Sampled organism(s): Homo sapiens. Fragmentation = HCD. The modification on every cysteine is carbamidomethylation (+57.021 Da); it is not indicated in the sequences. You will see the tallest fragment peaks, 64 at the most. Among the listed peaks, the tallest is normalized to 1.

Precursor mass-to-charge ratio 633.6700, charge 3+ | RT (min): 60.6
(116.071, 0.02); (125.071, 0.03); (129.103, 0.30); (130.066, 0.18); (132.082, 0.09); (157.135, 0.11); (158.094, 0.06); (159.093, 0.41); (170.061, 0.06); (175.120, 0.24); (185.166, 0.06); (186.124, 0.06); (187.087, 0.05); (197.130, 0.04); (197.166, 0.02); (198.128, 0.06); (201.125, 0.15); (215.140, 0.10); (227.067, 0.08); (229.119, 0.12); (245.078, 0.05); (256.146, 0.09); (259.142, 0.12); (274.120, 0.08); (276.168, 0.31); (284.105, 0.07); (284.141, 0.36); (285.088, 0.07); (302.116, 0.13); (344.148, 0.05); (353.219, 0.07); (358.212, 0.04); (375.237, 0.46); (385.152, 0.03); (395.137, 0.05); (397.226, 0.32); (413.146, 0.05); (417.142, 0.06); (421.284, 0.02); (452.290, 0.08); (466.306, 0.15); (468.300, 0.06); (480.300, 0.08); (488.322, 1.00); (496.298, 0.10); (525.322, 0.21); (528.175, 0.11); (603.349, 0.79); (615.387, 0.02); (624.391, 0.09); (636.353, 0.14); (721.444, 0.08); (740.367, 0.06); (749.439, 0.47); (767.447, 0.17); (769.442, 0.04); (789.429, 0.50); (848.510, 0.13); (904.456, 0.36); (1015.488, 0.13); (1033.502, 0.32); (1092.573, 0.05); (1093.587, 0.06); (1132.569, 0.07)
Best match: ELKPWLVEDWDLVTR
Est. probability: 90%
Modified residues: none | Formula: C89H135N21O25 | Theoretical neutral mass: 1897.9938 Da | Mass error: -3.0 ppm | Backbone bonds with an ion: 9 of 14 | Source protein: Mortality factor 4-like protein 2 (MORF4L2, Q15014) | Organism: Homo sapiens | Observed mass: 1897.988 Da
Peak assignments:
(116.071, 0.02) <?>; (125.071, 0.03) <?>; (129.103, 0.30) <?>; (130.066, 0.18) <?>; (132.082, 0.09) <?>; (157.135, 0.11) <?>; (158.094, 0.06) <y1-17>; (159.093, 0.41) <imm. W>; (170.061, 0.06) <?>; (175.120, 0.24) <y1>; (185.166, 0.06) <?>; (186.124, 0.06) <?>; (187.087, 0.05) <?>; (197.130, 0.04) <?>; (197.166, 0.02) <?>; (198.128, 0.06) <?>; (201.125, 0.15) <int(VT)>; (215.140, 0.10) <a2>; (227.067, 0.08) <int(ED-18)>; (229.119, 0.12) <int(VE)>; (245.078, 0.05) <int(ED)>; (256.146, 0.09) <int(PW-28)>; (259.142, 0.12) <y2-17>; (274.120, 0.08) <int(DW-28)>; (276.168, 0.31) <y2>; (284.105, 0.07) <?>; (284.141, 0.36) <int(PW)>; (285.088, 0.07) <?>; (302.116, 0.13) <int(DW)>; (344.148, 0.05) <int(VED)>; (353.219, 0.07) <b3-18>; (358.212, 0.04) <y3-17>; (375.237, 0.46) <y3>; (385.152, 0.03) <?>; (395.137, 0.05) <?>; (397.226, 0.32) <int(PWL)>; (413.146, 0.05) <?>; (417.142, 0.06) <int(DWD)>; (421.284, 0.02) <?>; (452.290, 0.08) <?>; (466.306, 0.15) <?>; (468.300, 0.06) <?>; (480.300, 0.08) <?>; (488.322, 1.00) <y4>; (496.298, 0.10) <int(PWLV)>; (525.322, 0.21) <int(LKPW)>; (528.175, 0.11) <?>; (603.349, 0.79) <y5>; (615.387, 0.02) <?>; (624.391, 0.09) <?>; (636.353, 0.14) <b5-18>; (721.444, 0.08) <?>; (740.367, 0.06) <int(PWLVED)>; (749.439, 0.47) <b6-18>; (767.447, 0.17) <b6>; (769.442, 0.04) <?>; (789.429, 0.50) <y6>; (848.510, 0.13) <b7-18>; (904.456, 0.36) <y7>; (1015.488, 0.13) <y8-18>; (1033.502, 0.32) <y8>; (1092.573, 0.05) <b9-18>; (1093.587, 0.06) <?>; (1132.569, 0.07) <y9>